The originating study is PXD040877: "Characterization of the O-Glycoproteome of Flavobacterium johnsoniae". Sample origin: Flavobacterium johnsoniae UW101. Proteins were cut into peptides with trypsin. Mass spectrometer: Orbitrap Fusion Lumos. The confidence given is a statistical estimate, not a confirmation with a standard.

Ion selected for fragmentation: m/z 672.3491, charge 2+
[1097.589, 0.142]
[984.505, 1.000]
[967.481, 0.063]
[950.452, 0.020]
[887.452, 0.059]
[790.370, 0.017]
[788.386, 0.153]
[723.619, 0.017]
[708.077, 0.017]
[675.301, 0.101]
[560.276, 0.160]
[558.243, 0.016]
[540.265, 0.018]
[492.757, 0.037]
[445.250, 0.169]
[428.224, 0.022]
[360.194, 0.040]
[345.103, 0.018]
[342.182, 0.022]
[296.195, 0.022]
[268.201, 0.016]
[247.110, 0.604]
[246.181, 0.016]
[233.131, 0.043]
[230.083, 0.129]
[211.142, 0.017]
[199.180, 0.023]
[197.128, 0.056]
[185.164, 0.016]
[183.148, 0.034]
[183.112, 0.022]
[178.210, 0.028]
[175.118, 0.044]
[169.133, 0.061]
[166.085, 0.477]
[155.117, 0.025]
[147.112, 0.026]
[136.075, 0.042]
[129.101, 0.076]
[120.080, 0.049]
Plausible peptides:
1. VM(ox)IPVLDDNQR(me2), probability 35%
2. something unlisted, probability 65%
Measured neutral mass: 1342.684 Da
Ion assignments: 984.505 [y8], 247.110 [b2], 445.250 [y3], 560.276 [y4], 788.386 [y6], 1097.589 [y9], 675.301 [y5], 967.481 [y8-NH3], 169.133 [int PV-CO], 887.452 [y7], 197.128 [int PV], 360.194 [b3], 492.757 [y8^2], 183.148 [int IP-CO], 296.195 [b3-CH4SO], 183.112 [b2-CH4SO], 428.224 [y3-NH3], 342.182 [b3-H2O], 345.103 [int DDN], 540.265 [int PVLDD], 211.142 [int IP]